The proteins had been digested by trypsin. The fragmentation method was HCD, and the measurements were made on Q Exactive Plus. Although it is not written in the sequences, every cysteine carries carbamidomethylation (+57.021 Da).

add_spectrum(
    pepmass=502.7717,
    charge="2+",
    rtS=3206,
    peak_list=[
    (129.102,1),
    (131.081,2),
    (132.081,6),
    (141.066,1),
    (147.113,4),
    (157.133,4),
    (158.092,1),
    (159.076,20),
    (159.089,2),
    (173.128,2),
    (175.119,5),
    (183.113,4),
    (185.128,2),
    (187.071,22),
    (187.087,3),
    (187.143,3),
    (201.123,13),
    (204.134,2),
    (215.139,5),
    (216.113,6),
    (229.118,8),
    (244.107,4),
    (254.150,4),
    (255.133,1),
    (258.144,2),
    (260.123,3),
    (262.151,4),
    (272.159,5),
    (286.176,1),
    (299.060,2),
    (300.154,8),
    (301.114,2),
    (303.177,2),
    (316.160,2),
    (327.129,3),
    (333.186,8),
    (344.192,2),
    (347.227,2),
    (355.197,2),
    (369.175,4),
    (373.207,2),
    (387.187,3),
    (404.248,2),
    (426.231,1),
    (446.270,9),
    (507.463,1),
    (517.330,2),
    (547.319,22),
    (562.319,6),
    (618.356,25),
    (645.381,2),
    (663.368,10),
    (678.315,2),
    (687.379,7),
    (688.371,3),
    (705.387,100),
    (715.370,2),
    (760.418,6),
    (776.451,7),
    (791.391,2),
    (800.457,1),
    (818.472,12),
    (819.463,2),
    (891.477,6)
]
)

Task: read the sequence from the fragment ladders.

Precursor: m/z 502.7717; charge: 2+; neutral mass: 1003.529 Da.

Reading from the C-terminal end, the y series starts at water plus a proton (19.018):
y1 175.119: +156.101 = R
y2 262.151: +87.032 = S
y3 333.186: +71.035 = A
y4 446.270: +113.084 = L/I
y5 547.319: +101.049 = T
y6 618.356: +71.037 = A
y7 705.387: +87.031 = S
y8 818.472: +113.085 = L/I
Taking the last y ion from MH+ leaves 186.06 = a gap that could be W, or A + D, or E + G

Reading from the N-terminal end, the b series starts at a proton (1.007):
b(n) 187.071: +186.064 = a gap that could be W, or A + D, or E + G
b(n) 300.154: +113.083 = L/I
b(n) 387.187: +87.033 = S

These singly charged ions give only part of the sequence: [186.064 Da]LSATLASR. L stands for leucine or isoleucine, which have the same mass.

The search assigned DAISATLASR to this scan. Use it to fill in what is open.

DA weighs 186.064, for the gap of 186.064.
The peptide's calculated mass is 1003.530 Da.

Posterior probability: 99%
Peaks accounted for: internal AI-CO 157.133, y1-NH3 158.092, a2 159.076, internal IS-CO 173.128, y1 175.119, internal IS-H2O 183.113, internal AI 185.128, b2 187.071, internal TL-CO 187.143, internal IS 201.123, internal TL 215.139, internal SAT 260.123, y2 262.151, a3 272.159, internal ATL 286.176, b3 300.154, y3-NH3 316.160, y3 333.186, y7-H2O++ 344.192, b4-H2O 369.175, internal ISAT 373.207, b4 387.187, y4 446.270, y5 547.319, y6 618.356, y7-H2O 687.379, y7 705.387, y8-H2O 800.457, y8 818.472
Probable co-eluting peptide: IDITGTSIGK [z=2] - y1 147.113, y2 204.134, b2 229.118, y4 404.248, y6 562.319, y7 663.368, y8 776.451, y9 891.477